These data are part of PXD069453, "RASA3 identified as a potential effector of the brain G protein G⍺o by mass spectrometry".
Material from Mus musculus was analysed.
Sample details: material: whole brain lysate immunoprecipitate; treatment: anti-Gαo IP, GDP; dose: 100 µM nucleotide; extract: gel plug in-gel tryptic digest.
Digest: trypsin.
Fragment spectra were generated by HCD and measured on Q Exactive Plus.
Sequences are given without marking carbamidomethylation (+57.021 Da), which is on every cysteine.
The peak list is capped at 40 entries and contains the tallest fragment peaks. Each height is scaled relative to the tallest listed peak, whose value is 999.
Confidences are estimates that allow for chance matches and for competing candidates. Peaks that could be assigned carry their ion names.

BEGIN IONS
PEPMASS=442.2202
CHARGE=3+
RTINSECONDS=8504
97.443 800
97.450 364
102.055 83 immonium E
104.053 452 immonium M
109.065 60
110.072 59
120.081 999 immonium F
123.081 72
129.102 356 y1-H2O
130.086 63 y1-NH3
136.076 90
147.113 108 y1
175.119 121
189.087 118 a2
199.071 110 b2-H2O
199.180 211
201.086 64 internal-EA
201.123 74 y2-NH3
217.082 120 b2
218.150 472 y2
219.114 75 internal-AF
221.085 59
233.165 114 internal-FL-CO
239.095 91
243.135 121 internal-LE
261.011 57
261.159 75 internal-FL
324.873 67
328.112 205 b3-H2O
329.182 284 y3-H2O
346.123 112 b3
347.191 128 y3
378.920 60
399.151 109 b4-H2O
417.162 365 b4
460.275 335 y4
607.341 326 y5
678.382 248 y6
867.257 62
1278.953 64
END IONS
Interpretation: DTEAVMAFLEAK 0.99
Calculated monoisotopic mass: 1323.6381 Da | Precursor mass error: +0.5 ppm | Explained intensity: 71% | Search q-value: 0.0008 | Protein: Centrosomal protein of 170 kDa (Cep170, Q6A065) | Protein positions: 887-898 | Protein's organism: Mus musculus | Neutral mass: 1323.639 Da | Residues the ladder does not order: D1-T2, V5-M6